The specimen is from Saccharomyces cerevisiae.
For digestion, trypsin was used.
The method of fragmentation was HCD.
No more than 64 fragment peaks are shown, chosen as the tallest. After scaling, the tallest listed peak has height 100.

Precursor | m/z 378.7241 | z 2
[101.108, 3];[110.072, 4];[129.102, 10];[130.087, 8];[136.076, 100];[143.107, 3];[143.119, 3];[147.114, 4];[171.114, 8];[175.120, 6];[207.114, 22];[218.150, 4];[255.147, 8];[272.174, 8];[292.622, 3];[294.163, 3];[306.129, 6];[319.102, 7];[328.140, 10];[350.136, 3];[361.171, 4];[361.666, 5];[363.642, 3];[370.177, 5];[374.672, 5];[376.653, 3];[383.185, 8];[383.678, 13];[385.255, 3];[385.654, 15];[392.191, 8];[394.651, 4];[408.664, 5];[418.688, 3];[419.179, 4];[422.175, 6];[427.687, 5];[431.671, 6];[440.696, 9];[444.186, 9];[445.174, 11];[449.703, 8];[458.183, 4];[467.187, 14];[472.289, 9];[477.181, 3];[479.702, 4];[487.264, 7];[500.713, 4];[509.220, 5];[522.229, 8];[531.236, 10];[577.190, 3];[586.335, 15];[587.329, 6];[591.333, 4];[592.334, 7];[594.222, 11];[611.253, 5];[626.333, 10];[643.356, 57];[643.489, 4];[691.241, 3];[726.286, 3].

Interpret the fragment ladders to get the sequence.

With a charge of 2+, the precursor at m/z 378.7241 amounts to 755.434 Da as a neutral molecule.

Take water plus a proton (19.018) as the start and read the y series from the C-terminus:
y1 175.120: +156.102 = R
y2 272.174: +97.054 = P
y3 385.255: +113.081 = L/I
y4 472.289: +87.034 = S
y5 586.335: +114.046 = N
y6 643.356: +57.021 = G
Delta mass, final y ion to intact peptide (MH+): 113.08 = L/I

So the match is IGNSIPR, and its mass works out to 755.429 Da. The steps do not tell L from I, so the letters chosen there are not shown by the ladders.

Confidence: very high, 99%
Assigned peaks: 143.12 a2; 171.11 b2; 175.12 y1; 255.15 y2-NH3; 272.17 y2; 385.26 y3; 472.29 y4; 586.34 y5; 626.33 y6-NH3; 643.36 y6